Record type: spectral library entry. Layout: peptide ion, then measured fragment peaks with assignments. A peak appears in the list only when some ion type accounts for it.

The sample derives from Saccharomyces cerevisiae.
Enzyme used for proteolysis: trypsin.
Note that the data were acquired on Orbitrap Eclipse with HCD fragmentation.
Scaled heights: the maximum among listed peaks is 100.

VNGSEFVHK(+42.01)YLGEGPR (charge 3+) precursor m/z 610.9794
-----
175.119|41 y1
329.194|31 y3
447.258|25 int. K(+42.01)YL
515.259|59 y5
549.790|58 y9^2+
628.343|34 y6
672.859|23 y11^2+
791.406|69 y7
809.401|100 y14^2+
857.916|50 y15-NH3^2+
866.430|93 y15^2+
961.513|78 y8
1098.572|85 y9
1197.640|27 y10
-----
ID confidence: 99%

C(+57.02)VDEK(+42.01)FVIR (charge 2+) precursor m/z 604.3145
-----
120.081|11 immonium F
126.092|42 immonium K(ac)-NH3
133.043|9 a1
175.120|26 y1
232.112|83 a2
260.107|12 b2
288.205|10 y2
375.135|6 b3
387.273|7 y3
534.343|16 y4
704.449|18 y5
816.466|6 y6-NH3
833.492|20 y6
948.520|100 y7
1047.588|7 y8
-----
ID confidence: 99%

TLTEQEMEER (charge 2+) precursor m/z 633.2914
-----
175.119|16 y1
187.144|98 a2
203.103|11 int. TE-CO
213.087|6 int. TE-H2O
215.139|34 b2
231.098|7 int. TE
304.162|16 y2
433.204|8 y3
564.245|18 y4
624.281|9 precursor-H2O^2+
693.286|25 y5
804.322|12 y6-NH3
821.349|46 y6
950.389|35 y7
1051.436|100 y8
-----
ID confidence: 99%

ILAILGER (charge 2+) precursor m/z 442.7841
-----
157.134|8 int. LA-CO
158.093|3 y1-NH3
175.120|16 y1
185.129|6 int. LA
199.181|45 a2
227.176|25 b2
298.214|13 b3
344.157|6 y3-NH3
361.184|12 y3
457.241|6 y4-NH3
474.268|25 y4
587.352|21 y5
641.364|2 y6-NH3
658.389|100 y6
771.472|27 y7
-----
ID confidence: 99%

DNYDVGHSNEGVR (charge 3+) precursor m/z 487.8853
-----
136.076|32 immonium Y
175.119|61 y1
230.078|32 b2
331.210|19 y3
390.692|19 y7-H2O^2+
399.697|45 y7^2+
428.208|56 y8^2+
460.253|17 y4
477.742|37 y9^2+
535.256|24 y10^2+
574.295|26 y5
661.327|100 y6
798.387|18 y7
855.407|52 y8
-----
ID confidence: 99%

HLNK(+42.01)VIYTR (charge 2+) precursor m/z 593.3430
-----
110.071|46 immonium H
126.092|8 immonium K(ac)-NH3
175.120|10 y1
223.156|51 a2
251.151|48 b2
347.184|8 b3-H2O
439.231|9 y3
535.299|6 b4
552.316|12 y4
584.834|9 precursor-NH3^2+
651.384|15 y5
821.490|16 y6
935.533|100 y7
1048.617|49 y8
-----
ID confidence: 99%